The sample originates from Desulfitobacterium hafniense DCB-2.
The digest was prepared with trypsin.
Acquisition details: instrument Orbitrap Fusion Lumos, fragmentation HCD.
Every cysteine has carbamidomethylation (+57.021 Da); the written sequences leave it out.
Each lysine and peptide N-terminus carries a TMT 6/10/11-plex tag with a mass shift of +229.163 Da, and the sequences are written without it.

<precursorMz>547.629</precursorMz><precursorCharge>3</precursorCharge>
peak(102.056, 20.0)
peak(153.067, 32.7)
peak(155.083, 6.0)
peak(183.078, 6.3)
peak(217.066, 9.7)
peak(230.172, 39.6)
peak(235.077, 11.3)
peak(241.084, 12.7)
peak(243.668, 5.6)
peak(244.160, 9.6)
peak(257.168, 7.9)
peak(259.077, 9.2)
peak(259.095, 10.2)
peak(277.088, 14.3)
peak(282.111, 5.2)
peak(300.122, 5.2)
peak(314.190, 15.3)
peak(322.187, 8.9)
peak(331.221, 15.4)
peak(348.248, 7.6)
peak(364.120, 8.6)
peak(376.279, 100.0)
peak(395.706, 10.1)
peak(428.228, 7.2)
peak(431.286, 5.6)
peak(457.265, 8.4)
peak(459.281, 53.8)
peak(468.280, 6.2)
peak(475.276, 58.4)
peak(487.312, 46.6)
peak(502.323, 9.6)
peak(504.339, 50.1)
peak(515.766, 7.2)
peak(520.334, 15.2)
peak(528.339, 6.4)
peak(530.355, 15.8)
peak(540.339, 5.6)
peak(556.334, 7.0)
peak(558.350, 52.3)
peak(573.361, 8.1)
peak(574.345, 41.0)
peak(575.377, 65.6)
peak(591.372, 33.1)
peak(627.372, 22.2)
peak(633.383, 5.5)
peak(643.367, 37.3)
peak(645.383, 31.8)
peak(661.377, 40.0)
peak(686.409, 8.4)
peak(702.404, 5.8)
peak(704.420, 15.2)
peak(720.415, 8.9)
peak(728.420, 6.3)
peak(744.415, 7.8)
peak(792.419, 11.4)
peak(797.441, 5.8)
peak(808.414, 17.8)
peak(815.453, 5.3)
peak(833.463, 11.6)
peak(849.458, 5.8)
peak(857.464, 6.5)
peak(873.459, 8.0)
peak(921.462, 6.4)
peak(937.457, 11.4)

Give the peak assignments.
376.279 → y1 +K
504.339 → y2 +Q
575.377 → y3 +A
704.420 → y4 +E
833.463 → y5 +E
331.221 → b1 +T
459.281 → b2 +Q
558.350 → b3 +V
645.383 → b4 +S
808.414 → b5 +M(+31.99)
937.457 → b6 +E
487.312 → y2-NH3
244.160 → y2-NH3^2+
686.409 → y4-H2O
815.453 → y5-H2O
540.339 → b3-H2O
627.372 → b4-H2O
431.286 → a2
530.355 → a3
241.084 → int. EE-H2O
259.095 → int. EE
102.056 → E immonium
230.172 → tag ion

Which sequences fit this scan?
TQVSM(+31.99)EEAQK - 0.90